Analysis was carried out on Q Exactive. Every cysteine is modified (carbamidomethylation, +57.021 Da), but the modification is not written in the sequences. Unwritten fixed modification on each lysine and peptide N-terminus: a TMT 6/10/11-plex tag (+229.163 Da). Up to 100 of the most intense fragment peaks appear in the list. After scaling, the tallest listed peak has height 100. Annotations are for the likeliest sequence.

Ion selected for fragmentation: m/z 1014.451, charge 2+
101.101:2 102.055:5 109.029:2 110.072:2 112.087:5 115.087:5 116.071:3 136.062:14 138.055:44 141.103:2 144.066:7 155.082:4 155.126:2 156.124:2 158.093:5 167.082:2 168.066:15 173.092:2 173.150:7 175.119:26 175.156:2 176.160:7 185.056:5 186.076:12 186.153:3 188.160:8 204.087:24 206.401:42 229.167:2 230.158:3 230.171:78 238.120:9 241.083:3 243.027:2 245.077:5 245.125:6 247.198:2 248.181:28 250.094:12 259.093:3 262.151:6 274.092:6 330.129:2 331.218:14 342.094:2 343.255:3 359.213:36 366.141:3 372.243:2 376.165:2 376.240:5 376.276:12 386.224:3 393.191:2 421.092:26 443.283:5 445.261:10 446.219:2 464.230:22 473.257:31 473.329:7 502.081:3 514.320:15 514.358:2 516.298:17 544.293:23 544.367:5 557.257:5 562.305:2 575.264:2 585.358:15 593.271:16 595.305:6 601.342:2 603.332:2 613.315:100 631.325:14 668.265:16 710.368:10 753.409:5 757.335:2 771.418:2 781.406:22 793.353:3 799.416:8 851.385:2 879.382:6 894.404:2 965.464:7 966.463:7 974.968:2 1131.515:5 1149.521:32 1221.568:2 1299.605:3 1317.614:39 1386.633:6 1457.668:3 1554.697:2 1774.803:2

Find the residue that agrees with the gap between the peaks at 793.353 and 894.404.
The spacing comes out at 101.051. That corresponds to threonine (T), residue mass 101.048.

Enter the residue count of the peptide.
The peptide has 17 residues.

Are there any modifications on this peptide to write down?
Yes; phosphorylation on S4.

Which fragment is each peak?
immonium E: 102.06
immonium R-NH3: 112.09
internal PG: 155.08
y1-NH3: 158.09
internal TA: 173.09
y1: 175.12
tag ion: 230.17
internal EE-H2O: 241.08
y2-NH3: 245.13
internal EE: 259.09
y2: 262.15
internal AEE: 330.13
a1: 331.22
b1: 359.21
y3-NH3: 376.17
y3: 393.19
a2: 445.26
y4-H2O: 446.22
y4: 464.23
b2: 473.26
a3: 516.30
b3: 544.29
internal PGTTAE: 557.26
y11^2: 575.26
y5: 593.27
b4-H3PO4: 613.32
b5-H3PO4: 710.37
b6-H3PO4: 781.41
y7: 793.35
a6: 851.39
b6: 879.38
y8: 894.40
p-H3PO4^2: 965.46
y11-H2O: 1131.52
y11: 1149.52
y13-H2O: 1299.61
y13: 1317.61
y14-H3PO4: 1386.63
y15-H3PO4: 1457.67

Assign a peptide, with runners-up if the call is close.
ENAS(+79.97)PAPGTTAEEAMSR
Match confidence: almost certain
Next best: none found